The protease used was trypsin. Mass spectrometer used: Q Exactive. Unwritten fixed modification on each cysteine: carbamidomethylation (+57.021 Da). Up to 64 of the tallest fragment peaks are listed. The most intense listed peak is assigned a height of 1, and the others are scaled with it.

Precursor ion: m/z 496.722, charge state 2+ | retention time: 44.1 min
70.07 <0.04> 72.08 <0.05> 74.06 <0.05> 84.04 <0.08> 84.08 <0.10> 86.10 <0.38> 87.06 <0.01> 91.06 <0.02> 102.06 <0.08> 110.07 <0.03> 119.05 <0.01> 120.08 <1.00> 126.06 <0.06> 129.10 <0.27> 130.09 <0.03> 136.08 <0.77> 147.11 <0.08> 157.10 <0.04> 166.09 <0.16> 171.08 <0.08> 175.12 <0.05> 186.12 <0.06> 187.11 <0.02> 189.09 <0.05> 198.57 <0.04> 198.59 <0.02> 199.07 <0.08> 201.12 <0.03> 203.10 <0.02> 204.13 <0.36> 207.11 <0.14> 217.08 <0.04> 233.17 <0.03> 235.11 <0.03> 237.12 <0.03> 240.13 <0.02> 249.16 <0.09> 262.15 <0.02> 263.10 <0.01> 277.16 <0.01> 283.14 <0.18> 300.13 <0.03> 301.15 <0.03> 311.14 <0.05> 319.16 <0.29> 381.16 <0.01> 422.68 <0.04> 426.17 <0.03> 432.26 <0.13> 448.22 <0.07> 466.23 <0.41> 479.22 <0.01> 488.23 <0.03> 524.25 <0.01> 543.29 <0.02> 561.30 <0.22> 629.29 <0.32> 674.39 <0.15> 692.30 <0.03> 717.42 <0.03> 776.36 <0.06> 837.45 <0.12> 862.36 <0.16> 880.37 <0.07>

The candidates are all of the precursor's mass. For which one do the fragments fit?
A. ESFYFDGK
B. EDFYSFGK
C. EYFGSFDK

A
The b and y ions that match come to 7 for A, 3 for B and 1 for C.

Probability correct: 0.99
Fragment assignments: 120.08 imm. F, 136.08 imm. Y, 466.23 y4, 204.13 y2, 629.29 y5, 319.16 y3, 129.10 y1-H2O, 283.14 int(FY-CO), 207.11 int(SF-CO), 84.08 imm. K-NH3, 102.06 a1, 147.11 y1, 199.07 b2-H2O, 84.04 imm. E-H2O, 448.22 y4-H2O, 186.12 y2-H2O, 776.36 y6, 189.09 a2, 311.14 int(FY), 217.08 b2, 301.15 y3-H2O, 426.17 int(YFD), 130.09 y1-NH3, 235.11 int(SF), 187.11 y2-NH3, 263.10 int(FD)
Apparently also in the isolation window: GVYLEGLSR [z=2] - 157.10 b2, 175.12 y1, 262.15 y2, 432.26 y4, 561.30 y5, 674.39 y6, 837.45 y7